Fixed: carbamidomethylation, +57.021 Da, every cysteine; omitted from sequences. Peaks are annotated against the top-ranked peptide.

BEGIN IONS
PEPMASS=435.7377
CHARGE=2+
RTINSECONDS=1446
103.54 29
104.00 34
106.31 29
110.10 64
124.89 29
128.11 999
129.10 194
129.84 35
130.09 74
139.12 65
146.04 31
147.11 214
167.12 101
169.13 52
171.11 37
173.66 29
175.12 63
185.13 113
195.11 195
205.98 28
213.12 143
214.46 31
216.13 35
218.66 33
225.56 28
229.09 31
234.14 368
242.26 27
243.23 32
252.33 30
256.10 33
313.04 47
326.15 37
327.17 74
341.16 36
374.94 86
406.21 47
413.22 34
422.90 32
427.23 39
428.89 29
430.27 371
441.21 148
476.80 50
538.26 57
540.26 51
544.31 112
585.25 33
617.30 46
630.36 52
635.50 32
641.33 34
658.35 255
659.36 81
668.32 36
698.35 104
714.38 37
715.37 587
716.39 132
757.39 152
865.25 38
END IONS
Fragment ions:
* 128.11 = a1
* 129.10 = y1-H2O
* 130.09 = y1-NH3
* 147.11 = y1
* 185.13 = a2
* 195.11 = b2-H2O
* 213.12 = b2
* 216.13 = y2-H2O
* 229.09 = internal NN
* 234.14 = y2
* 326.15 = internal NNP
* 327.17 = b3
* 430.27 = y4
* 441.21 = b4
* 538.26 = b5
* 544.31 = y5
* 641.33 = y6-NH3
* 658.35 = y6
* 698.35 = y7-NH3
* 715.37 = y7
Peptide call: (ac)-LGNNPVSK
Confidence in the match: very high
Monoisotopic mass: 869.4607 Da
Precursor error: +0.2 ppm
Bond coverage: 7 of 7
Observed mass: 869.461 Da

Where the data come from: The sample was obtained from Homo sapiens. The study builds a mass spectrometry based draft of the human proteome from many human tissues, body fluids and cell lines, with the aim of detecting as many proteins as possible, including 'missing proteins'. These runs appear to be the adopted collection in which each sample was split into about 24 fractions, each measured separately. The proteins underwent trypsin digestion. Method used for fragmentation: HCD.